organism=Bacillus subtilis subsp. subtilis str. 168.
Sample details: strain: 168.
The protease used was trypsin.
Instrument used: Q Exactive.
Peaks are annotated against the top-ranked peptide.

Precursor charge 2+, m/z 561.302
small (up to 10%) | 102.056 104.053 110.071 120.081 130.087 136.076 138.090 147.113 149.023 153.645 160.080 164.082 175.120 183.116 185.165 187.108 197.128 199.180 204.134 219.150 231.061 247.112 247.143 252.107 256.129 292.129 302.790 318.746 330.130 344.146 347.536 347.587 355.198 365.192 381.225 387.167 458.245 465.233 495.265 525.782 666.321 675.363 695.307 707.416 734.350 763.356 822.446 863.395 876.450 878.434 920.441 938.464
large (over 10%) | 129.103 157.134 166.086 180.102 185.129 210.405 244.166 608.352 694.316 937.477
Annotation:
147.11 y1 +K
244.17 y2 +P
381.23 y3 +H
495.27 y4 +N
608.35 y5 +L
707.42 y6 +V
822.45 y7 +D
937.48 y8 +N(deam)
525.78 y9^2 +L
185.13 b2 +AL
878.43 b8
129.10 y1-H2O
130.09 y1-NH3
920.44 y8-NH3
157.13 a2
231.06 int. N(deam)D
252.11 int. NH
330.13 int. N(deam)DV
344.15 int. LN(deam)D
365.19 int. LNH
110.07 imm. H
Candidate: ALN(deam)DVLNHPK
Probability correct: 0.99
Modified residues: deamidation on N3
Molecular formula: C49H80N14O16
Explained intensity: 60%
Backbone bonds with an ion: 9 of 9
From protein: ATP synthase subunit delta (atpH, P37811)
Taxon: Bacillus subtilis
Neutral mass: 1120.589 Da
Stretches of unproven order: none